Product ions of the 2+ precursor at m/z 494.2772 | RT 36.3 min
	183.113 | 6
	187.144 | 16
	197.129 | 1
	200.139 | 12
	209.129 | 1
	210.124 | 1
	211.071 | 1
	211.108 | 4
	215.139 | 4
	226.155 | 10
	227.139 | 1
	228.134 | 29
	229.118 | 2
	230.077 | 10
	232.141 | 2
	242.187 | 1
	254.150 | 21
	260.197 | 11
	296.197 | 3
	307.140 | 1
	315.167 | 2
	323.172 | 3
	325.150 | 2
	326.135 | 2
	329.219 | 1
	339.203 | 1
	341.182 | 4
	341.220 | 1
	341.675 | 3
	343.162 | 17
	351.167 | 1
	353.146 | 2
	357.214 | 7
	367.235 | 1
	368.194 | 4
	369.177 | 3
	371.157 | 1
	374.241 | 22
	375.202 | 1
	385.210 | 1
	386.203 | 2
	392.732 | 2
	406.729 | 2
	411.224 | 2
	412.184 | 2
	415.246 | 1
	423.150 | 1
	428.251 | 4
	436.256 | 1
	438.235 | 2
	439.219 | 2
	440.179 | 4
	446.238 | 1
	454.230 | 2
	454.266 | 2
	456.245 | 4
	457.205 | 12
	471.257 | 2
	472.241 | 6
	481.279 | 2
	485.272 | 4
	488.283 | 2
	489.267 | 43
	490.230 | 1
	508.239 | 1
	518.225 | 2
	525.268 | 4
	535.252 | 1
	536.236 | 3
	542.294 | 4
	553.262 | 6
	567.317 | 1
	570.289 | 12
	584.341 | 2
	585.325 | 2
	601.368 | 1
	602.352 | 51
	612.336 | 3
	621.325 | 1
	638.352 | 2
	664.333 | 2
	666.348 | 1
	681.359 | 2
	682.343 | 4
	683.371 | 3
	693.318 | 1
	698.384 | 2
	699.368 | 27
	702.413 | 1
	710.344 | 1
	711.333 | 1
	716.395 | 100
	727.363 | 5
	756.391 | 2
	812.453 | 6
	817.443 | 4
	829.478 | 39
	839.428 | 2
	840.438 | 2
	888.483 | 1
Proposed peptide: GTLNLDNLK
Certainty: 99%
PTMs: none | Precursor mass error: +0.2 ppm | Backbone bonds with an ion: 6 of 8 | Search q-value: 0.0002 | Protein: ATP-dependent RNA helicase DeaD (deaD-1, Q8KET5) | Location: 164-172 | Residues whose order the peaks leave open: G1-T2, L8-K9
Ions assigned: y2 260.20; y3 374.24; y4 489.27; y5 602.35; y6 716.40; y7 829.48; y7++ 415.25; b4 386.20; y2-H2O 242.19; y3-NH3 357.21; y4-H2O 471.26; y4-NH3 472.24; y5-H2O 584.34; y5-NH3 585.33; y6-H2O 698.38; y6-NH3 699.37; y7-NH3 812.45; y7-NH3++ 406.73; b3-H2O 254.15; b4-H2O 368.19; b4-NH3 369.18; b5-H2O 481.28; b7-H2O 710.34; b7-NH3 711.33; precursor-H2O++ 485.27; int(TL-CO) 187.14; int(TL-H2O) 197.13; int(LN-CO) 200.14; int(TL) 215.14; int(LN) 228.13; int(LD) 229.12; int(DN) 230.08; int(LNL) 341.22; int(NLD) 343.16; int(LNLD) 456.25; int(NLDN) 457.21

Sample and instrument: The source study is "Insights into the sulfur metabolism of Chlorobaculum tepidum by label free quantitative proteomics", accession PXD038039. The analysed material came from Chlorobaculum tepidum TLS. The sample: material: extracellular sulfur globules; time: 40 hours post incubation. Cleavage enzyme: trypsin. The method of fragmentation was HCD.